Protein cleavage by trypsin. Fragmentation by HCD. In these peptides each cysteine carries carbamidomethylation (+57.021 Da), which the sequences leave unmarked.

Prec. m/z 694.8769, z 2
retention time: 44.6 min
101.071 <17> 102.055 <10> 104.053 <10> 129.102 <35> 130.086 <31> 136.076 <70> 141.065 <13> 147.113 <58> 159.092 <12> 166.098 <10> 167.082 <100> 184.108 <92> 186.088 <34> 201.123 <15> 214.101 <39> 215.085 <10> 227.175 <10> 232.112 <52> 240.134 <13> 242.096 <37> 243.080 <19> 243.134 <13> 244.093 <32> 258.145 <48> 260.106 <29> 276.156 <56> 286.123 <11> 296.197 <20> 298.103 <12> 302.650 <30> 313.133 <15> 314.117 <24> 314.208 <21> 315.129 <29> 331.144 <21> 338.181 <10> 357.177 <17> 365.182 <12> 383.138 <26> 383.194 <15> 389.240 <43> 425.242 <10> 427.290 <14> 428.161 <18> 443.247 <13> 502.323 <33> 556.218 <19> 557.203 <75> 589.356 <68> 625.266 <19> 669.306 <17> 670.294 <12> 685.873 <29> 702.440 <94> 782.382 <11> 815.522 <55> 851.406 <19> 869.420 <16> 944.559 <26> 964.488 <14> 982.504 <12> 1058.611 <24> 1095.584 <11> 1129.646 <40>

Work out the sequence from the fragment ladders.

The neutral mass is 1387.739 Da for the 2+ precursor at m/z 694.8769.

The y-ion series, read from the C-terminus, with a start of 19.018 (water plus a proton):
y1 147.113: +128.095 = K
y2 276.156: +129.043 = E
y3 389.240: +113.084 = L/I
y4 502.323: +113.083 = L/I
y5 589.356: +87.033 = S
y6 702.440: +113.084 = L/I
y7 815.522: +113.082 = L/I
y8 944.559: +129.037 = E
y9 1058.611: +114.052 = N
y10 1129.646: +71.035 = A
Final y -> MH+: 259.10 = possibly C(+57.02) + V, or M + Q

Series: b; read from: N-terminus; start: a proton (1.007):
b2 260.106: +259.099 = possibly C(+57.02) + V, or M + Q
b3 331.144: +71.038 = A

What the steps support is <gap 259.099>ANELLSLLEK; they leave the rest open. Any L could be I.

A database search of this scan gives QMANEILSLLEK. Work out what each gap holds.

259.099: QM, 259.099 by calculation
The whole peptide comes to 1387.738 Da, against 1387.739 measured.

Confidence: 99%
Assigned peaks:
mz,ion
702.440,y6+
557.203,b5-NH3+
589.356,y5+
147.113,y1+
276.156,y2+
815.522,y7+
232.112,a2+
258.145,y2-H2O+
389.240,y3+
1129.646,y10+
242.096,b2-H2O+
129.102,y1-H2O+
186.088,AN internal
502.323,y4+
244.093,NE internal
130.086,y1-NH3+
260.106,b2+
685.873,precursor-H2O++
315.129,ANE internal
944.559,y8+
314.117,b3-NH3+
1058.611,y9+
314.208,ILS internal
331.144,b3+
296.197,ILS-H2O internal
243.080,b2-NH3+
556.218,b5-H2O+
428.161,b4-NH3+
669.306,b6-H2O+
101.071,a1+
357.177,NEI internal
869.420,b8-H2O+
313.133,b3-H2O+
201.123,LS internal
427.290,ILSL internal
443.247,EILS internal
243.134,EI internal
982.504,b9-H2O+
1095.584,b10-H2O+
782.382,b7-H2O+
102.055,immonium E
227.175,IL internal
104.053,immonium M